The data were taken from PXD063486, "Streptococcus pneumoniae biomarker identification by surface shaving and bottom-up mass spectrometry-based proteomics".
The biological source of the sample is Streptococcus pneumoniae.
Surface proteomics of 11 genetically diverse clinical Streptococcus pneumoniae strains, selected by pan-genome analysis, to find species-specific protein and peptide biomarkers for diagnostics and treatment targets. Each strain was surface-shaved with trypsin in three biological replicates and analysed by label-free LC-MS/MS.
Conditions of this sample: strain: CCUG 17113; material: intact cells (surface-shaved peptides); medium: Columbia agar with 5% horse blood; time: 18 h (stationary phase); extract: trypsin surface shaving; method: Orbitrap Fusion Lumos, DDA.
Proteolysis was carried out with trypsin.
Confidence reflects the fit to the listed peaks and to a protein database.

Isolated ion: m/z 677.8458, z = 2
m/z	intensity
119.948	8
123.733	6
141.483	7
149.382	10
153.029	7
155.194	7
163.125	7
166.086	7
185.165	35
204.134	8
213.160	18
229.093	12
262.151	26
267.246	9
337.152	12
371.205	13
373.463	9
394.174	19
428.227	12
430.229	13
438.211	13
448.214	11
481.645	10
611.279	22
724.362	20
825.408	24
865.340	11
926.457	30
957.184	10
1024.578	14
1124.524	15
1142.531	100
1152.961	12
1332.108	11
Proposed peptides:
- VLSETTIYADSR [confident]
Modifications: none | Calculated mass: 1353.6776 Da | Precursor mass error: -0.4 ppm | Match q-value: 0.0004 | Residues the ladder does not order: V1-L2, S3-E4, A9-D10, S11-R12
Identified fragments: 262.151: y_2 | 448.214: y_4 | 611.279: y_5 | 724.362: y_6 | 825.408: y_7 | 926.457: y_8 | 1142.531: y_10 | 213.160: b_2 | 1124.524: y_10-H2O | 185.165: a_2